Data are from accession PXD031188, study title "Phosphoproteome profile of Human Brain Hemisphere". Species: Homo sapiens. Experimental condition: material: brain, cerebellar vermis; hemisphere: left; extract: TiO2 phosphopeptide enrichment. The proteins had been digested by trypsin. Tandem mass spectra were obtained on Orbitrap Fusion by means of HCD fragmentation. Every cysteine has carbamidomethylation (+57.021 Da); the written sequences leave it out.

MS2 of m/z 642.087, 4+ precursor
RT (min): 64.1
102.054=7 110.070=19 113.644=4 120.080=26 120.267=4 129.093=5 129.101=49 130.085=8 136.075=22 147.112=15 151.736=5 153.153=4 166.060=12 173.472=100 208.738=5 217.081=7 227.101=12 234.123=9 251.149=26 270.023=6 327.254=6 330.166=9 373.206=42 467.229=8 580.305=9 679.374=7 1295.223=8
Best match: IHSEIVKQSVFKDFYELEPEK
Certainty: 0.90
Elemental formula: C119H181N27O36
Explained intensity: 59%
Cleavages seen: 5 of 20
From protein: Glycogen phosphorylase, brain form (PYGB, P11216)
Position in protein: 459-479
Taxon: Homo sapiens
Fragment annotation: y(1)-H2O (129.101), y(3) (373.206), b(2) (251.149), immonium F (120.080), immonium Y (136.075), immonium H (110.070), y(1) (147.112), internal EP (227.101), internal SEI (330.166), b(5) (580.305), y(1)-NH3 (130.085), internal SE (217.081), immonium E (102.054), b(6) (679.374)